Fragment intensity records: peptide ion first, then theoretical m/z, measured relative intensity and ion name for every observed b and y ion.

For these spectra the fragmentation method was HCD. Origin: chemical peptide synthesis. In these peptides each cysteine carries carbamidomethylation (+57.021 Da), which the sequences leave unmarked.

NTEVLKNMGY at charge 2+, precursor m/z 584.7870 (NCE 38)
mz=182.0812 I=680 ann=y_1+;
mz=216.0979 I=1000 ann=b_2+;
mz=239.1026 I=370 ann=y_2+;
mz=345.1405 I=370 ann=b_3+;
mz=370.1431 I=80 ann=y_3+;
mz=444.2089 I=180 ann=b_4+;
mz=484.1860 I=100 ann=y_4+;
mz=557.2930 I=40 ann=b_5+;
mz=612.2810 I=650 ann=y_5+;
mz=685.3879 I=30 ann=b_6+;
mz=725.3651 I=420 ann=y_6+;
mz=799.4308 I=100 ann=b_7+;
mz=824.4335 I=170 ann=y_7+;
mz=953.4761 I=60 ann=y_8+

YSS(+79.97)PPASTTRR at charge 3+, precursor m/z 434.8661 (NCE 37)
mz=175.1190 I=320 ann=y_1+;
mz=251.1026 I=50 ann=b_2+;
mz=310.6774 I=40 ann=y_5++;
mz=346.1959 I=130 ann=y_6++;
mz=394.7223 I=1000 ann=y_7++;
mz=432.2677 I=20 ann=y_3+;
mz=443.2487 I=410 ann=y_8++;
mz=533.3154 I=20 ann=y_4+;
mz=620.3475 I=70 ann=y_5+;
mz=691.3846 I=70 ann=y_6+;
mz=788.4373 I=200 ann=y_7+

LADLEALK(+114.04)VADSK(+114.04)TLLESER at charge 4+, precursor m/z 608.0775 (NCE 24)
mz=175.1190 I=130 ann=y_1+;
mz=185.1284 I=680 ann=b_2+;
mz=300.1554 I=230 ann=b_3+;
mz=317.1638 I=210 ann=y_5++;
mz=391.1936 I=300 ann=y_3+;
mz=484.7742 I=170 ann=b_8++;
mz=520.2361 I=560 ann=y_4+;
mz=542.2820 I=250 ann=b_5+;
mz=545.2986 I=160 ann=y_8++;
mz=588.8146 I=260 ann=y_9++;
mz=606.3303 I=210 ann=y_14+++;
mz=613.3192 I=300 ann=b_6+;
mz=630.0093 I=110 ann=y_15+++;
mz=633.3203 I=710 ann=y_5+;
mz=646.3281 I=290 ann=y_10++;
mz=681.8466 I=680 ann=y_11++;
mz=726.4033 I=350 ann=b_7+;
mz=731.3808 I=790 ann=y_12++;
mz=746.4043 I=360 ann=y_6+;
mz=749.0605 I=1000 ann=y_18+++;
mz=772.7396 I=580 ann=y_19+++;
mz=847.4520 I=480 ann=y_7+;
mz=852.4498 I=450 ann=y_13++;
mz=908.9918 I=190 ann=y_14++;
mz=944.5104 I=230 ann=y_15++;
mz=968.5411 I=180 ann=b_8+;
mz=1009.0317 I=370 ann=y_16++

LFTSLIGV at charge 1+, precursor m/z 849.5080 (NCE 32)
mz=175.1077 I=70 ann=y_2+;
mz=261.1598 I=1000 ann=b_2+;
mz=288.1918 I=246 ann=y_3+;
mz=362.2074 I=509 ann=b_3+;
mz=401.2758 I=53 ann=y_4+;
mz=449.2395 I=702 ann=b_4+;
mz=562.3235 I=965 ann=b_5+;
mz=675.4076 I=193 ann=b_6+;
mz=732.4291 I=35 ann=b_7+

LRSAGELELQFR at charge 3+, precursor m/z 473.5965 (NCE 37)
mz=175.1190 I=170 ann=y_1+;
mz=270.1924 I=40 ann=b_2+;
mz=282.1686 I=20 ann=y_4++;
mz=307.6665 I=10 ann=b_6++;
mz=322.1874 I=210 ann=y_2+;
mz=357.2245 I=30 ann=b_3+;
mz=428.2616 I=80 ann=b_4+;
mz=450.2459 I=350 ann=y_3+;
mz=485.2831 I=210 ann=b_5+;
mz=563.3300 I=590 ann=y_4+;
mz=614.3256 I=1000 ann=b_6+;
mz=692.3726 I=430 ann=y_5+;
mz=727.4097 I=190 ann=b_7+;
mz=805.4567 I=60 ann=y_6+;
mz=856.4523 I=190 ann=b_8+

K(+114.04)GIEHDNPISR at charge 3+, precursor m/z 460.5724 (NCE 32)
mz=175.1190 I=90 ann=y_1+;
mz=236.6475 I=270 ann=y_4++;
mz=262.1510 I=180 ann=y_2+;
mz=300.1666 I=20 ann=b_2+;
mz=340.1797 I=30 ann=b_5++;
mz=375.2350 I=160 ann=y_3+;
mz=397.6932 I=110 ann=b_6++;
mz=413.2507 I=20 ann=b_3+;
mz=419.7119 I=280 ann=y_7++;
mz=454.7147 I=60 ann=b_7++;
mz=472.2878 I=1000 ann=y_4+;
mz=484.2332 I=130 ann=y_8++;
mz=540.7753 I=130 ann=y_9++;
mz=542.2933 I=50 ann=b_4+;
mz=569.2860 I=730 ann=y_10++;
mz=586.3307 I=420 ann=y_5+;
mz=679.3522 I=20 ann=b_5+;
mz=701.3577 I=330 ann=y_6+;
mz=794.3792 I=40 ann=b_6+;
mz=838.4166 I=130 ann=y_7+;
mz=908.4221 I=20 ann=b_7+;
mz=967.4592 I=70 ann=y_8+;
mz=1137.5647 I=30 ann=y_10+

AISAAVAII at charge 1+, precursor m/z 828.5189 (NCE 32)
mz=185.1284 I=140 ann=b_2+;
mz=245.1860 I=90 ann=y_2+;
mz=272.1605 I=120 ann=b_3+;
mz=316.2231 I=40 ann=y_3+;
mz=343.1976 I=300 ann=b_4+;
mz=414.2347 I=1000 ann=b_5+;
mz=513.3031 I=890 ann=b_6+;
mz=584.3402 I=740 ann=b_7+;
mz=697.4243 I=70 ann=b_8+

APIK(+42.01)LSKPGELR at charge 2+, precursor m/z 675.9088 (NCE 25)
mz=175.1190 I=250 ann=y_1+;
mz=282.1812 I=70 ann=b_3+;
mz=288.2030 I=780 ann=y_2+;
mz=452.2867 I=520 ann=b_4+;
mz=535.3218 I=480 ann=y_9++;
mz=565.3708 I=520 ann=b_5+;
mz=571.3198 I=1000 ann=y_5+;
mz=591.8639 I=350 ann=y_10++;
mz=640.3903 I=820 ann=y_11++;
mz=652.4028 I=200 ann=b_6+;
mz=699.4148 I=290 ann=y_6+;
mz=780.4978 I=450 ann=b_7+;
mz=786.4468 I=890 ann=y_7+;
mz=899.5309 I=590 ann=y_8+;
mz=1063.6146 I=470 ann=b_10+;
mz=1069.6365 I=310 ann=y_9+;
mz=1182.7205 I=110 ann=y_10+

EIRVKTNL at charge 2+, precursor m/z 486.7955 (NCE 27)
mz=132.1019 I=143 ann=y_1+;
mz=246.1448 I=357 ann=y_2+;
mz=347.1925 I=143 ann=y_3+;
mz=364.2267 I=143 ann=b_6++;
mz=365.7321 I=143 ann=y_6++;
mz=399.2350 I=214 ann=b_3+;
mz=421.2481 I=857 ann=b_7++;
mz=422.2742 I=1000 ann=y_7++;
mz=475.2875 I=71 ann=y_4+;
mz=498.3035 I=143 ann=b_4+;
mz=574.3559 I=71 ann=y_5+;
mz=626.3984 I=786 ann=b_5+;
mz=727.4461 I=357 ann=b_6+;
mz=730.4570 I=143 ann=y_6+;
mz=841.4890 I=71 ann=b_7+

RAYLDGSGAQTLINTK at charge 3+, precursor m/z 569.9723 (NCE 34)
mz=147.1128 I=320 ann=y_1+;
mz=248.1605 I=160 ann=y_2+;
mz=338.6743 I=40 ann=b_6++;
mz=362.2034 I=460 ann=y_3+;
mz=391.2088 I=200 ann=b_3+;
mz=446.2196 I=30 ann=b_9++;
mz=475.2875 I=490 ann=y_4+;
mz=504.2929 I=270 ann=b_4+;
mz=560.7727 I=100 ann=b_11++;
mz=588.3715 I=300 ann=y_5+;
mz=619.3198 I=440 ann=b_5+;
mz=676.3413 I=340 ann=b_6+;
mz=689.4192 I=620 ann=y_6+;
mz=763.3734 I=250 ann=b_7+;
mz=817.4778 I=190 ann=y_7+;
mz=820.3948 I=1000 ann=b_8+;
mz=891.4319 I=310 ann=b_9+;
mz=945.5364 I=30 ann=y_9+;
mz=1019.4905 I=100 ann=b_10+;
mz=1120.5382 I=50 ann=b_11+;
mz=1233.6222 I=30 ann=b_12+

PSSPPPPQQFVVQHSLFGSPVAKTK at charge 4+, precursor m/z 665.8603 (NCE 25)
mz=147.1128 I=14 ann=y_1+;
mz=185.0921 I=114 ann=b_2+;
mz=248.1605 I=29 ann=y_2+;
mz=272.1241 I=129 ann=b_3+;
mz=322.2105 I=186 ann=y_6++;
mz=365.7265 I=29 ann=y_7++;
mz=369.1768 I=129 ann=b_4+;
mz=394.2372 I=29 ann=y_8++;
mz=447.2926 I=29 ann=y_4+;
mz=466.2296 I=457 ann=b_5+;
mz=467.7715 I=29 ann=y_9++;
mz=563.2824 I=229 ann=b_6+;
mz=582.3297 I=114 ann=y_16+++;
mz=625.0159 I=86 ann=y_17+++;
mz=636.3589 I=86 ann=y_12++;
mz=643.4138 I=229 ann=y_6+;
mz=660.3351 I=43 ann=b_7+;
mz=700.0530 I=129 ann=y_19+++;
mz=700.3882 I=171 ann=y_13++;
mz=732.4039 I=271 ann=y_20+++;
mz=749.9225 I=400 ann=y_14++;
mz=764.7548 I=400 ann=y_21+++;
mz=787.4672 I=129 ann=y_8+;
mz=788.3937 I=157 ann=b_8+;
mz=797.1057 I=729 ann=y_22+++;
mz=799.4567 I=571 ann=y_15++;
mz=807.4072 I=86 ann=b_15++;
mz=826.1164 I=229 ann=y_23+++;
mz=863.9492 I=157 ann=b_16++;
mz=872.9908 I=1000 ann=y_16++;
mz=916.4523 I=100 ann=b_9+;
mz=934.5356 I=114 ann=y_9+;
mz=937.0201 I=957 ann=y_17++;
mz=1001.0494 I=243 ann=y_18++;
mz=1049.5758 I=500 ann=y_19++;
mz=1098.1022 I=86 ann=y_20++;
mz=1146.6285 I=100 ann=y_21++

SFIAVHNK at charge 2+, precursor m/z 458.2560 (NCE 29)
mz=147.1128 I=100 ann=y_1+;
mz=235.1077 I=710 ann=b_2+;
mz=261.1557 I=230 ann=y_2+;
mz=284.6637 I=20 ann=y_5++;
mz=341.2057 I=190 ann=y_6++;
mz=348.1918 I=130 ann=b_3+;
mz=398.2146 I=410 ann=y_3+;
mz=414.7400 I=50 ann=y_7++;
mz=419.2289 I=50 ann=b_4+;
mz=497.2831 I=320 ann=y_4+;
mz=568.3202 I=1000 ann=y_5+;
mz=655.3562 I=40 ann=b_6+;
mz=681.4042 I=940 ann=y_6+

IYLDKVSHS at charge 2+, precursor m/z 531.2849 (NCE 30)
mz=106.0499 I=146 ann=y_1+;
mz=243.1088 I=146 ann=y_2+;
mz=277.1547 I=655 ann=b_2+;
mz=330.1408 I=218 ann=y_3+;
mz=390.2387 I=73 ann=b_3+;
mz=393.2112 I=364 ann=y_7++;
mz=429.2092 I=109 ann=y_4+;
mz=474.7429 I=545 ann=y_8++;
mz=478.7636 I=127 ann=b_8++;
mz=505.2657 I=18 ann=b_4+;
mz=557.3042 I=164 ann=y_5+;
mz=672.3311 I=491 ann=y_6+;
mz=732.4291 I=55 ann=b_6+;
mz=785.4152 I=1000 ann=y_7+;
mz=819.4611 I=55 ann=b_7+;
mz=948.4785 I=273 ann=y_8+